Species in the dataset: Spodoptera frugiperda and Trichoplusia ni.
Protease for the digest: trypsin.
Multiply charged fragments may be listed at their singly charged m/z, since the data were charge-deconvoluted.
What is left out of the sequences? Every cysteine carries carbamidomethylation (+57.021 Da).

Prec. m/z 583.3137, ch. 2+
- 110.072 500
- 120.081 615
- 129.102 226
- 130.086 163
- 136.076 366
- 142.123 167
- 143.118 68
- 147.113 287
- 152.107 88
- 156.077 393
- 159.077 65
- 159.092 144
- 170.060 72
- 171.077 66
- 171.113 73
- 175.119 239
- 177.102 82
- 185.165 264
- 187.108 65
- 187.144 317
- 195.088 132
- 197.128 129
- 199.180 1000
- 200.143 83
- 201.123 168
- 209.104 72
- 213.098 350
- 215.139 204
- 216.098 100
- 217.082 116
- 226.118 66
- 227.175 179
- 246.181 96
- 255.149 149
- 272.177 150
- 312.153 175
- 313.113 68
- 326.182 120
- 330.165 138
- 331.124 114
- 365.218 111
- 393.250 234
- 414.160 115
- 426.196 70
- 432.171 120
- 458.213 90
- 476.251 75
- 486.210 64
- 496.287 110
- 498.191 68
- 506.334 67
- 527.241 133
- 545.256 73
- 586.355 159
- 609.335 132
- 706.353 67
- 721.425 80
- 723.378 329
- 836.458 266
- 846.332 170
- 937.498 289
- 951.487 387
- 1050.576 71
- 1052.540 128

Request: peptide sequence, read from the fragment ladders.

Taking the precursor at m/z 583.3137 with its charge of 2+, we get a neutral mass of 1164.613 Da.

y ladder, starting at 19.018 for water plus a proton, read from the C-terminus:
y1 175.119: +156.101 = R
y 609.335: +434.216 = unidentified residues
y 723.378: +114.043 = N
y 836.458: +113.080 = L/I
y 951.487: +115.029 = D
y 1052.540: +101.053 = T
Last y ion to whole peptide (MH+): 113.08 = L/I

The b-ion series, read from the N-terminus, with a start of 1.007 (one proton):
b2 215.139: +214.132 = a gap consistent with L/I + T
b3 330.165: +115.026 = D

Together the steps give LTDLN{434.216}R, with each open stretch written as its mass. I and L are not distinguished.

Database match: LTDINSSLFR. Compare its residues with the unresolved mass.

434.216: SSLF, 434.217 by calculation
Total: 1164.614 Da calculated, 1164.613 Da from the precursor.

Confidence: 99%
Marked peaks: 120.081 [imm(F)]; 175.119 [y1]; 187.144 [a2]; 197.128 [b2-H2O]; 215.139 [b2]; 312.153 [b3-H2O]; 330.165 [b3]; 476.251 [y8^2+]; 609.335 [y5]; 706.353 [y6-NH3]; 723.378 [y6]; 836.458 [y7]; 951.487 [y8]; 1052.540 [y9]